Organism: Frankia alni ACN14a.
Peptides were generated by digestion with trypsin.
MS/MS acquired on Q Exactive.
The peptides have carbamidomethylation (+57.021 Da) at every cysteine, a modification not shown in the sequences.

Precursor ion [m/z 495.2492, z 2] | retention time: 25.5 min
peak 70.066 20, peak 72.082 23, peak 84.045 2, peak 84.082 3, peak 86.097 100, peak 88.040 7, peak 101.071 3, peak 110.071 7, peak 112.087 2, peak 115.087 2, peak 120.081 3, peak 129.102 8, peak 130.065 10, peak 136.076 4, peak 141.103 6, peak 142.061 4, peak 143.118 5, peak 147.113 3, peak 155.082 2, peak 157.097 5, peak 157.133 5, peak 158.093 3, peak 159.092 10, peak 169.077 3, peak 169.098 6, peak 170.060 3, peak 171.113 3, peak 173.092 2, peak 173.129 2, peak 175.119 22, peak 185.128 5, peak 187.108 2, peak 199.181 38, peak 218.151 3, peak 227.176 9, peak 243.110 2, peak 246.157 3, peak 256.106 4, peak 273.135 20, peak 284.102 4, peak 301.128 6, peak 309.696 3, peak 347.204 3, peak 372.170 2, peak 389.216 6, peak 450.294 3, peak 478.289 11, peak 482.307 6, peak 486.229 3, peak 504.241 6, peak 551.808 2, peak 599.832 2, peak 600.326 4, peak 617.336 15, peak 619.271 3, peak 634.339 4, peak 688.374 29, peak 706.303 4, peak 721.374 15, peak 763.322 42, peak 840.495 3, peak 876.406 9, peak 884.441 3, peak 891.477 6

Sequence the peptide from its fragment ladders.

The precursor is at m/z 495.2492, its charge is 2+, and its neutral mass is 988.484 Da.

y ladder as read from the C-terminus, with water plus a proton (19.018) as the base:
y1 175.119: +156.101 = R
y3 389.216: +214.097 = a gap that could be D + V
y4 504.241: +115.025 = D
y5 619.271: +115.030 = D
y6 706.303: +87.032 = S
y7 763.322: +57.019 = G
y8 876.406: +113.084 = L/I
From the last y ion to the whole peptide (MH+): 113.09 = L/I

Partial sequence: LLGSDD<gap 214.097>R. Each L may be isoleucine.

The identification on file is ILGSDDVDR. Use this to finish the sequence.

VD accounts for the 214.097 gap (calc. 214.095).
The whole peptide comes to 988.483 Da, against 988.484 measured.

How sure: very high
Peak annotations: 72.082 (imm. V); 86.097 (imm. L/I); 88.040 (imm. D); 112.087 (imm. R-NH3); 143.118 (internal-LG-CO); 158.093 (y1-NH3); 171.113 (internal-LG); 175.119 (y1); 199.181 (a2); 227.176 (b2); 389.216 (y3); 486.229 (y4-H2O); 504.241 (y4); 619.271 (y5); 706.303 (y6); 763.322 (y7); 876.406 (y8)